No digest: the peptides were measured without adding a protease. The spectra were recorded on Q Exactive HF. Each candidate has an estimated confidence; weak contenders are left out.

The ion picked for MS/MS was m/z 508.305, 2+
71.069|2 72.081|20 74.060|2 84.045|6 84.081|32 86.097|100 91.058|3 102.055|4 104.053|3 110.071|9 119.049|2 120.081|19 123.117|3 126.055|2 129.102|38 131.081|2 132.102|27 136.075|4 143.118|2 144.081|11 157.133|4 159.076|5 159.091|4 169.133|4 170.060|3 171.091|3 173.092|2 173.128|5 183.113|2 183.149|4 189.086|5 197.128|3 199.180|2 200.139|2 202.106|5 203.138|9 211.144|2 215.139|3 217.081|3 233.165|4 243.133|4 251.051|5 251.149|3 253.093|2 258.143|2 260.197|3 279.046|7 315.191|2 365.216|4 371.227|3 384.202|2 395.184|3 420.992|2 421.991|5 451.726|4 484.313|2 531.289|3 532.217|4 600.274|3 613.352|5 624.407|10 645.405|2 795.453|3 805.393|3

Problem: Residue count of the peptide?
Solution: It has 9 residues.

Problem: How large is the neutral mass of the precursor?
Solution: 1014.595 Da, found by subtracting 1.00728 from the m/z and multiplying the difference by 2.

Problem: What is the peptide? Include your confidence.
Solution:
1. KEILELSAL - 99%

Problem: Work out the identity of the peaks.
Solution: 132.10: y(1), 203.14: y(2), 258.14: b(2), 371.23: b(3), 484.31: b(4), 613.35: b(5), 795.45: b(7)-H2O, 84.05: Imm-E-H2O, 84.08: Imm-K-NH3, 86.10: Imm-L/I, 102.06: Imm-E

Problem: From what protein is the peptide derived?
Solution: TBC1 domain family member 2B (TBC1D2B, Q9UPU7), residues 505 to 513.

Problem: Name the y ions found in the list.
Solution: y1 and y2.

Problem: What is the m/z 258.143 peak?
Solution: You are looking at b(2) at m/z 258.143, which corresponds to the first 2 residues (KE), charge 1+.

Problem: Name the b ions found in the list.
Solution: b2, b3, b4 and b5.